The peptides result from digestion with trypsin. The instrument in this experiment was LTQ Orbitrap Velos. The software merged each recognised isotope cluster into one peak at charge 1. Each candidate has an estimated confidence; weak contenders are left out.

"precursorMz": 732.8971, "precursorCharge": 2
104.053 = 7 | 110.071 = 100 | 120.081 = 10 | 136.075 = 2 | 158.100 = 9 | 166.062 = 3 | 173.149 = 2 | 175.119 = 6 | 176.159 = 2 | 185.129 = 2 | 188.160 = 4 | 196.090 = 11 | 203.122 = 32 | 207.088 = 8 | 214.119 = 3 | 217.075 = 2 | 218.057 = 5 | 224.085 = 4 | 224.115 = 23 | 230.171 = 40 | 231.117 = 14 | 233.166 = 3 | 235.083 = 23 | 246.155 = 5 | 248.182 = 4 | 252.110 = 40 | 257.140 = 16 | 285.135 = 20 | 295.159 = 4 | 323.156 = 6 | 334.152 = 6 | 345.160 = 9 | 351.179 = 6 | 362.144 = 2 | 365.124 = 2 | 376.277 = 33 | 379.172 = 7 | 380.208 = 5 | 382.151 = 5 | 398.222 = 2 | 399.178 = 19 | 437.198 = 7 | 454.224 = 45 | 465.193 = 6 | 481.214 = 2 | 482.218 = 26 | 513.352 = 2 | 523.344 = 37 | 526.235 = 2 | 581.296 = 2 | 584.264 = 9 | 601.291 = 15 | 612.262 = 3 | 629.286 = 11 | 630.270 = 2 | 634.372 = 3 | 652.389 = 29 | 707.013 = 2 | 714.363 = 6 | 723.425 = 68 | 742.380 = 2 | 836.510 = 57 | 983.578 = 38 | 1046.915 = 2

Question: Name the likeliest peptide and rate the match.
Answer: {"MVNHFIAEFK(tmt)": "99%"}

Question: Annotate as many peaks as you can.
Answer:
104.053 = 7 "imm(M)" | 110.071 = 100 "imm(H)" | 120.081 = 10 "imm(F)" | 136.075 = 2 "?" | 158.100 = 9 "?" | 166.062 = 3 "?" | 173.149 = 2 "?" | 175.119 = 6 "?" | 176.159 = 2 "?" | 185.129 = 2 "IA internal" | 188.160 = 4 "?" | 196.090 = 11 "?" | 203.122 = 32 "a2+" | 207.088 = 8 "?" | 214.119 = 3 "VN internal" | 217.075 = 2 "?" | 218.057 = 5 "?" | 224.085 = 4 "?" | 224.115 = 23 "NH-CO internal" | 230.171 = 40 "cleaved tag" | 231.117 = 14 "b2+" | 233.166 = 3 "?" | 235.083 = 23 "?" | 246.155 = 5 "?" | 248.182 = 4 "?" | 252.110 = 40 "NH internal" | 257.140 = 16 "HF-CO internal" | 285.135 = 20 "HF internal" | 295.159 = 4 "?" | 323.156 = 6 "?" | 334.152 = 6 "?" | 345.160 = 9 "b3+" | 351.179 = 6 "VNH internal" | 362.144 = 2 "?" | 365.124 = 2 "?" | 376.277 = 33 "y1+" | 379.172 = 7 "?" | 380.208 = 5 "?" | 382.151 = 5 "?" | 398.222 = 2 "HFI internal" | 399.178 = 19 "NHF internal" | 437.198 = 7 "?" | 454.224 = 45 "a4+" | 465.193 = 6 "b4-NH3+" | 481.214 = 2 "?" | 482.218 = 26 "b4+" | 513.352 = 2 "?" | 523.344 = 37 "y2+" | 526.235 = 2 "?" | 581.296 = 2 "?" | 584.264 = 9 "?" | 601.291 = 15 "a5+" | 612.262 = 3 "b5-NH3+" | 629.286 = 11 "b5+" | 630.270 = 2 "?" | 634.372 = 3 "y3-H2O+" | 652.389 = 29 "y3+" | 707.013 = 2 "?" | 714.363 = 6 "?" | 723.425 = 68 "y4+" | 742.380 = 2 "?" | 836.510 = 57 "y5+" | 983.578 = 38 "y6+" | 1046.915 = 2 "?"

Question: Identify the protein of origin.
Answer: Heat shock cognate 71 kDa protein (Hspa8, P63017), residues 237 to 246.

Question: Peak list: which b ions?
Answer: b2, b3, b4 and b5.

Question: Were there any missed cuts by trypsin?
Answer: None were missed.